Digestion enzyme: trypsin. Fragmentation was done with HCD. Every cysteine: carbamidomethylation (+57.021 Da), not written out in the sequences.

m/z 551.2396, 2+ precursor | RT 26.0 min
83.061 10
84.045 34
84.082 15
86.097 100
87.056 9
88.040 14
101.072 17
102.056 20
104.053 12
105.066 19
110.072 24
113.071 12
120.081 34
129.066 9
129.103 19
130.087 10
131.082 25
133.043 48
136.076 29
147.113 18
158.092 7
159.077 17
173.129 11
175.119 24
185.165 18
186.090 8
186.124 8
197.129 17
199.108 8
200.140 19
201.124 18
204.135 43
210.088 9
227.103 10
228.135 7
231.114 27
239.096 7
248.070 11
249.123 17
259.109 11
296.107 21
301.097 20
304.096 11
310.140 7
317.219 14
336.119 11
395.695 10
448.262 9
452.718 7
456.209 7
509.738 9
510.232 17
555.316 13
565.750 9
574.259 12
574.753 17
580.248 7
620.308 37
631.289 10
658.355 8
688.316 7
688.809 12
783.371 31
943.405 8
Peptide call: ASCYGDMIGK (99%)
Calculated mass: 1100.4631 Da
Precursor error: +1.4 ppm
Cleavages seen: 7 of 9
Precursor neutral mass: 1100.465 Da
Residues the ladder does not order: A1-S2, G5-D6
What each peak is:
y1 147.113
y2 204.135
y3 317.219
y4 448.262
y6 620.308
y7 783.371
y8 943.405
b2 159.077
y1-H2O 129.103
y1-NH3 130.087
y2-H2O 186.124
b3-H2O 301.097
a2 131.082
int. GDM 304.096
int. YGD 336.119
Imm-K-NH3 84.082
Imm-L/I 86.097
Imm-D 88.040
Imm-M 104.053
Imm-C(cam) 133.043
Imm-Y 136.076